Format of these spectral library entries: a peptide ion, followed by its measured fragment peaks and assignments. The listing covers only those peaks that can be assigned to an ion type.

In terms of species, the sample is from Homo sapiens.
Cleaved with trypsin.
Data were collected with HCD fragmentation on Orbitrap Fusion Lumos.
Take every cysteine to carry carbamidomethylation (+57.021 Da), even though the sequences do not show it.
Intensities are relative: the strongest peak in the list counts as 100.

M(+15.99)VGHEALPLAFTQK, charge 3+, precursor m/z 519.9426
183.149	17.2 (int LP-CO)
211.144	14.0 (int LP)
258.144	12.3 (y2-NH3)
275.171	7.5 (y2)
282.181	16.3 (int ALP)
321.139	23.4 (b6^2)
376.218	22.6 (y3)
377.681	23.8 (b7^2)
402.734	100.0 (y7^2)
426.207	25.6 (b8^2)
482.749	6.5 (b9^2)
505.277	6.5 (y4-H2O)
523.287	21.3 (y4)
570.233	8.6 (b5)
594.324	65.9 (y5)
641.270	55.0 (b6)
690.356	8.4 (b7-CH4SO)
707.407	27.9 (y6)
754.354	91.4 (b7)
804.460	79.2 (y7)
Posterior probability: 0.95
Lower-ranked matches: MVGH(+15.99)EALPLAFTQK: 0.05